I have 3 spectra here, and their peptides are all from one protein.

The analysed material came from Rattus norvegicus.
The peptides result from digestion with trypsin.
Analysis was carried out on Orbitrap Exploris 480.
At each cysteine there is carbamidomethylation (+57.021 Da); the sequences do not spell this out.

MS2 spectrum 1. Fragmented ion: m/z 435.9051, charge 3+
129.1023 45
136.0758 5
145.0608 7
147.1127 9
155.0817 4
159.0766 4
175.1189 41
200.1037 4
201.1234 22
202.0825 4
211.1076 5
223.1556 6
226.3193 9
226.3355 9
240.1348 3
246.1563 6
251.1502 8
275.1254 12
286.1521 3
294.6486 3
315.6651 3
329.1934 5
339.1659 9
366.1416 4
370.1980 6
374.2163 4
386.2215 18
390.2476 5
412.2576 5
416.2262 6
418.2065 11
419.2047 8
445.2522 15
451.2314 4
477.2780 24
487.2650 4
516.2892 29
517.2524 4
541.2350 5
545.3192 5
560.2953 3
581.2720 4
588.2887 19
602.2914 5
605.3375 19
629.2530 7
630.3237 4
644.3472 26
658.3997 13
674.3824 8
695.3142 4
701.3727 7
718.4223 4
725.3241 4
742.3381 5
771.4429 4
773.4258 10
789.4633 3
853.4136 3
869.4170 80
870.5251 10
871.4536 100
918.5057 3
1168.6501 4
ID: HHLEALQSSKR
Est. probability: 0.99
Fragment assignments:
y1	175.1189
y3	390.2476
y4	477.2780
y5	605.3375
y6	718.4223
y7	789.4633
y8	918.5057
y10	1168.6501
b2	275.1254
b4	517.2524
b5	588.2887
b5++	294.6486
b6	701.3727
y7-H2O	771.4429
b3-H2O	370.1980
a5	560.2953
int. HLEA	451.2314
Probable second peptide in the scan: SGGSYGADR (2+, m/z 435.19): b2 145.0608, b3 202.0825, y4 418.2065, y5 581.2720, y7 725.3241

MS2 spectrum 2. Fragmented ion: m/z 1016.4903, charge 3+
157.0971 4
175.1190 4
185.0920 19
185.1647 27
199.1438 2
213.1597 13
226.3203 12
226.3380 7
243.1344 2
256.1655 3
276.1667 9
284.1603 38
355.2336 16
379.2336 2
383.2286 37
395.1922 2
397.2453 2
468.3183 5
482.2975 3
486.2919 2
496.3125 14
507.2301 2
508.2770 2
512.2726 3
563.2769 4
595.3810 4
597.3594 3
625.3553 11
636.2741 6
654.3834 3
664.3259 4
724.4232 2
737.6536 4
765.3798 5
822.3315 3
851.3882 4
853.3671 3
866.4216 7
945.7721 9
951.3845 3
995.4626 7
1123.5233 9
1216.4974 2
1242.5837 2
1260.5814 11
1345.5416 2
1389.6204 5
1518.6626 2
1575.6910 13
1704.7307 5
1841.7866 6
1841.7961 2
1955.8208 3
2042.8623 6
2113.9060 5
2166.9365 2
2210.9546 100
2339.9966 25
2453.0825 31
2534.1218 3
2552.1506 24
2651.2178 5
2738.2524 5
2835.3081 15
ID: VIPSVVIEPASNHEGEEHQETTTGTETR
Est. probability: 0.99
Fragment assignments:
y1	175.1190
y2	276.1667
y5	563.2769
y6	664.3259
y7	765.3798
y8	866.4216
y9	995.4626
y10	1123.5233
y11	1260.5814
y12	1389.6204
y13	1518.6626
y14	1575.6910
y15	1704.7307
y16	1841.7866
y17	1955.8208
y18	2042.8623
y19	2113.9060
y20	2210.9546
y21	2339.9966
y22	2453.0825
y23	2552.1506
y24	2651.2178
y25	2738.2524
y26	2835.3081
y26+++	945.7721
b2	213.1597
b4	397.2453
b5	496.3125
b6	595.3810
y23-H2O	2534.1218
b4-H2O	379.2336
a2	185.1647
a5	468.3183
int. PS-CO	157.0971
int. PS	185.0920
int. VV	199.1438
int. IE	243.1344
int. PSV	284.1603
int. PSVV	383.2286
int. PASNH	507.2301
int. PSVVIE	625.3553
int. PASNHE	636.2741

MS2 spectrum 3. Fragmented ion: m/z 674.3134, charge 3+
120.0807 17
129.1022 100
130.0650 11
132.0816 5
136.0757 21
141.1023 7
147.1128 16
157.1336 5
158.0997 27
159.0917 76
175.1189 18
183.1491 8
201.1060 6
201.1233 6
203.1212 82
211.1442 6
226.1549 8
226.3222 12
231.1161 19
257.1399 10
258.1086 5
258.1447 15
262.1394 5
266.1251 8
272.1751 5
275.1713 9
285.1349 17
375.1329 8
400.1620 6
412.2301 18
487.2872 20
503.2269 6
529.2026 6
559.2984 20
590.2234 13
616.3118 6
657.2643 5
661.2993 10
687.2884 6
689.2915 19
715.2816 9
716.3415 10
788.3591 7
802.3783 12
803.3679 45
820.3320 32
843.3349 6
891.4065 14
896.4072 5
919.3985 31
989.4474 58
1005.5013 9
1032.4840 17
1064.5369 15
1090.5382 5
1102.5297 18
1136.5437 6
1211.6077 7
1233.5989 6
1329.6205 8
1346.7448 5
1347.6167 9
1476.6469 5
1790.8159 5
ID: MVGEKCDVLWEDFHQK
Est. probability: 0.99
Fragment assignments:
y1	147.1128
y2	275.1713
y3	412.2301
y4	559.2984
y6	803.3679
y7	989.4474
y8	1102.5297
y11	1476.6469
y14	1790.8159
b2	231.1161
b7	820.3320
b8	919.3985
b9	1032.4840
b11	1347.6167
y1-H2O	129.1022
y2-NH3	258.1447
b6-H2O	687.2884
a2	203.1212
a8	891.4065
int. FH-CO	257.1399
int. HQ	266.1251
int. FH	285.1349
int. CDV	375.1329
int. DFH	400.1620
int. KCDV	503.2269
int. EDFH	529.2026
imm(F)	120.0807
imm(W)	159.0917

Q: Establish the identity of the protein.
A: Amphiphysin (Amph, O08838).

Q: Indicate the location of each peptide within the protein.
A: MVGEKCDVLWEDFHQK (97-112), HHLEALQSSKR (150-160), VIPSVVIEPASNHEGEEHQETTTGTETR (529-556).

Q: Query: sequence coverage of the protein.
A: Residue count: 55 covered of 683 total (8%).